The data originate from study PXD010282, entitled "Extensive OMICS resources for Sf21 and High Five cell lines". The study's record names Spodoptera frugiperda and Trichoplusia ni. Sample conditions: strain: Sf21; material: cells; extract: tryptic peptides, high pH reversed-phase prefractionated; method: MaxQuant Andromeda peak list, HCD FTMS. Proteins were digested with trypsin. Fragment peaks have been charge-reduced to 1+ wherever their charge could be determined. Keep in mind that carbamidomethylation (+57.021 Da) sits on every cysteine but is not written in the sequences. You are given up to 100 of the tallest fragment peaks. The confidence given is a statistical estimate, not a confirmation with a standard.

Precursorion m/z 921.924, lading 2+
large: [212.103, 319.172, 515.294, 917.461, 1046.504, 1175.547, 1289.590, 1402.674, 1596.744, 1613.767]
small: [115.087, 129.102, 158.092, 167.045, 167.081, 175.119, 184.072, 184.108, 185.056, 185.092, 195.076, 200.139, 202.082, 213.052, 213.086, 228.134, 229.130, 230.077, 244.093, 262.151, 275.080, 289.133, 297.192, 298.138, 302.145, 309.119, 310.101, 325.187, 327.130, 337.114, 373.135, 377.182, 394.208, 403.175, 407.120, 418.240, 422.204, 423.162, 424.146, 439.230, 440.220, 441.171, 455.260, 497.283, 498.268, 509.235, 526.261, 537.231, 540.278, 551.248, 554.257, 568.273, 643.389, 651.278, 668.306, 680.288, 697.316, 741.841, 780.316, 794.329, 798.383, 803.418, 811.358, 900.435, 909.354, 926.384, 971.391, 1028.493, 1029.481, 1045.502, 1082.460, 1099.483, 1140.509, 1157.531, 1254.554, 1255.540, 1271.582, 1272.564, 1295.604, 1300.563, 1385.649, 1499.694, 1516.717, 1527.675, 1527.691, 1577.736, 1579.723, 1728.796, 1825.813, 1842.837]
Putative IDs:
1) NDPNLNEENCKPVGSR (confidence 99%)
PTMs: only the fixed ones; Chemical formula: C73H119N25O29S; Theoretical neutral mass: 1841.8326 Da; Cleavages seen: 15 of 15; Observed mass: 1841.833 Da
Fragment matches: 175.119 (y1), 262.151 (y2), 319.172 (y3), 418.240 (y4), 515.294 (y5), 643.389 (y6), 803.418 (y7), 917.461 (y8), 1046.504 (y9), 1175.547 (y10), 1289.590 (y11), 1402.674 (y12), 1516.717 (y13), 1613.767 (y14), 1728.796 (y15), 230.077 (b2), 327.130 (b3), 441.171 (b4), 554.257 (b5), 668.306 (b6), 926.384 (b8), 158.092 (y1-NH3), 302.145 (y3-NH3), 497.283 (y5-H2O), 498.268 (y5-NH3), 900.435 (y8-NH3), 1028.493 (y9-H2O), 1029.481 (y9-NH3), 1157.531 (y10-H2O), 1271.582 (y11-H2O), 1272.564 (y11-NH3), 1385.649 (y12-NH3), 1499.694 (y13-NH3), 1596.744 (y14-NH3), 798.383 (y14-H2O++), 213.052 (b2-NH3), 309.119 (b3-H2O), 310.101 (b3-NH3), 423.162 (b4-H2O), 424.146 (b4-NH3), 537.231 (b5-NH3), 651.278 (b6-NH3), 780.316 (b7-NH3), 909.354 (b8-NH3), 202.082 (a2), 526.261 (a5), 1842.837 (parent), 184.108 (int PN-CO), 185.092 (int DP-CO), 200.139 (int NL-CO), 212.103 (int PN), 213.086 (int DP), 228.134 (int NL), 244.093 (int NE), 275.080 (int NC), 289.133 (int CK), 325.187 (int PNL), 373.135 (int NEE), 403.175 (int NCK), 439.230 (int PNLN), 568.273 (int PNLNE), 697.316 (int PNLNEE)